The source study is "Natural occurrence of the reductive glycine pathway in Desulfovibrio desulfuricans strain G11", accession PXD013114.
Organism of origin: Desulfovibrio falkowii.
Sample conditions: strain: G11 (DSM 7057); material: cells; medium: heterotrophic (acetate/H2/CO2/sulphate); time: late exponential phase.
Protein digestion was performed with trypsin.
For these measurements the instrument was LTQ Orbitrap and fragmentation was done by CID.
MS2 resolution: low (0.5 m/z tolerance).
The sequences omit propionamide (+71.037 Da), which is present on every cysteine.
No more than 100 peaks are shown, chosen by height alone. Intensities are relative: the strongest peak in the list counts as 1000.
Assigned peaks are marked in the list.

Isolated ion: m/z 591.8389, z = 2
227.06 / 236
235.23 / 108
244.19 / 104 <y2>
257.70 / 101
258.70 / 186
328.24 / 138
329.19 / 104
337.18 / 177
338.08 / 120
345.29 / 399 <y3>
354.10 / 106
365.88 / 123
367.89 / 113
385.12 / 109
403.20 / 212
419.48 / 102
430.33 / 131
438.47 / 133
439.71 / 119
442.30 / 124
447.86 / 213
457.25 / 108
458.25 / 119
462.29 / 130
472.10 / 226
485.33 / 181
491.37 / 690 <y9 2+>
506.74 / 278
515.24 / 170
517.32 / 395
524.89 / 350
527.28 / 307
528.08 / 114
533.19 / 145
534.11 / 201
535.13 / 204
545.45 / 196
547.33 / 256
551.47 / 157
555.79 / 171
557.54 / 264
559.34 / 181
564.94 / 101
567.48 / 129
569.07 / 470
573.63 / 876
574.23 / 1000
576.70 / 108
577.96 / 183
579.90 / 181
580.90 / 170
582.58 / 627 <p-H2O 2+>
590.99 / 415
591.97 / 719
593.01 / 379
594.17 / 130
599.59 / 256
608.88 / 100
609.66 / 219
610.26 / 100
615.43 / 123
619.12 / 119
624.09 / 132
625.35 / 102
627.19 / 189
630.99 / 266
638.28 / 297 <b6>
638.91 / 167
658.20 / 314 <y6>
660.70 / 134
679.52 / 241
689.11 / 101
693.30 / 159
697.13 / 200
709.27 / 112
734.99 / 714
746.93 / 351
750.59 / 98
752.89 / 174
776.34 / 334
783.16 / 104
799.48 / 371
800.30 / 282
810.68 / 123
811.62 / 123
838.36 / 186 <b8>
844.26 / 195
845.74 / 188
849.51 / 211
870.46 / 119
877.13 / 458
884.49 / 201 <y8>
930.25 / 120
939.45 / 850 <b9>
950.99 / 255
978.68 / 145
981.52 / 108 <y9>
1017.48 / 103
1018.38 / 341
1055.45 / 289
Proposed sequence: SNPILLEATPK (very likely)
Formula: C53H91N13O17
Theoretical neutral mass: 1181.6656 Da
Share of listed intensity explained: 16%
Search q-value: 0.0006
Species: Desulfovibrio falkowii
Order not fixed by the main ion series: S1-N2, E7-A8, P10-K11